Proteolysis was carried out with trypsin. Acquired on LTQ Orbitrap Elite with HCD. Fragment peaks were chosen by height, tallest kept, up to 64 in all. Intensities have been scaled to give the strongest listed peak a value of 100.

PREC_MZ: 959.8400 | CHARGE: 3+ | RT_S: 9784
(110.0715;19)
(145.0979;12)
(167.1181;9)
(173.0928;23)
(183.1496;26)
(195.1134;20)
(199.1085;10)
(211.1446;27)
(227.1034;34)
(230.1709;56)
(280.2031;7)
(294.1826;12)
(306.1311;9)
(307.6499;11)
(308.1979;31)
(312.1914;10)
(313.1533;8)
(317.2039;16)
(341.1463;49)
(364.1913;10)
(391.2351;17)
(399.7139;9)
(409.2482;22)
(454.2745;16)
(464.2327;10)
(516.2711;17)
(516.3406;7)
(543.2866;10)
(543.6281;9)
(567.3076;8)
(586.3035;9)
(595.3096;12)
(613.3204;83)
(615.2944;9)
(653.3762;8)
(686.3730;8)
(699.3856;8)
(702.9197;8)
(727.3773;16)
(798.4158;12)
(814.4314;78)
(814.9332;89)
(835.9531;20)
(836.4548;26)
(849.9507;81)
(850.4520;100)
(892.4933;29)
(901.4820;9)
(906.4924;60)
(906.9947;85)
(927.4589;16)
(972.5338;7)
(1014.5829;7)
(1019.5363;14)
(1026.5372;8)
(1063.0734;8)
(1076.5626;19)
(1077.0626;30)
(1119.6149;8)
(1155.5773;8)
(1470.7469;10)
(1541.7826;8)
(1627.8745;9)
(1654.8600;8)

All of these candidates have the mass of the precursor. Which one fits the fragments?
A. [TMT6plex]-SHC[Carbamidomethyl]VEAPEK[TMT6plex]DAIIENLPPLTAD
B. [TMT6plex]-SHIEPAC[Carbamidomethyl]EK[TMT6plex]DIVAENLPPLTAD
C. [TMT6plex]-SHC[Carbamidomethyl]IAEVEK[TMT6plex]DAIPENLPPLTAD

Answer: C
Totals of matched b and y ions: 7 for A, 6 for B and 18 for C.

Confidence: 99%
Annotated peaks: b11++ isotope = 850.4520, b10++ isotope = 814.9332, b12++ isotope = 906.9947, y6 = 613.3204, b11++ = 849.9507, b10++ = 814.4314, b12++ = 906.4924, whole tag = 230.1709, internal PEN = 341.1463, internal LPP = 308.1979, b15++ isotope = 1077.0626, internal PPLT = 409.2482, immonium H = 110.0715, b15++ = 1076.5626, y5 = 516.2711, b4 = 727.3773, b6 = 927.4589, b1 = 317.2039, b14++ = 1019.5363, b5 = 798.4158, internal PLT-H2O = 294.1826, y6-H2O = 595.3096, b3++ = 307.6499, b4++ = 364.1913, internal PLT = 312.1914, b6++ = 464.2327, a3 = 586.3035, y3 = 306.1311, b5++ = 399.7139, a4 = 699.3856, b7 = 1026.5372, b8 = 1155.5773